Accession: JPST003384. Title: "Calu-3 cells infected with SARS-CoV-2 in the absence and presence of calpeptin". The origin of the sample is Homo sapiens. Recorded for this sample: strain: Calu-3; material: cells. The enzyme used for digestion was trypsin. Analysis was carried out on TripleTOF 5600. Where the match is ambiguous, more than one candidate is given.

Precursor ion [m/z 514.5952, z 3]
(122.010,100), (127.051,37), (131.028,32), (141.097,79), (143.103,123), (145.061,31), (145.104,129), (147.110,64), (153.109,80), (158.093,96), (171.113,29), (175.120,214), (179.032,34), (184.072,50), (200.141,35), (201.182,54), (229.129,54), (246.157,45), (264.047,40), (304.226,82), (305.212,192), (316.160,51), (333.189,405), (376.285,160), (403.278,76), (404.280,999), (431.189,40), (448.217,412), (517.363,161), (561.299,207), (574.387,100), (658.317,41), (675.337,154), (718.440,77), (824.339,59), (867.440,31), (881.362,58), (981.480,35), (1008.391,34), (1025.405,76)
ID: [+304.2054]-VIGSGC[+45.9877]NLDSAR
Chance of being right: 0.99
Modified residues: an iTRAQ 8-plex tag on the N-terminus and methylthio (MMTS) blocking on C6 | Chemical formula: C55[13C]7H108N19[15N]O21S2 | Precursor error: -0.4 ppm | Explained intensity: 80% | Backbone bonds with an ion: 11 of 11 | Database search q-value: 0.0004 | Neutral mass: 1540.764 Da | Residues the ladder does not order: none
Annotation:
175.120	y(1)
246.157	y(2)
333.189	y(3)
448.217	y(4)
561.299	y(5)
675.337	y(6)
824.339	y(7)
881.362	y(8)
1025.405	y(10)
404.280	b(1)
517.363	b(2)
574.387	b(3)
718.440	b(5)
867.440	b(6)
981.480	b(7)
158.093	y(1)-NH3
229.129	y(2)-NH3
316.160	y(3)-NH3
431.189	y(4)-NH3
658.317	y(6)-NH3
1008.391	y(10)-NH3
376.285	a(1)
127.051	internal GS-H2O
145.061	internal GS
171.113	internal IG
264.047	internal C[+45.9877]N
305.212	whole tag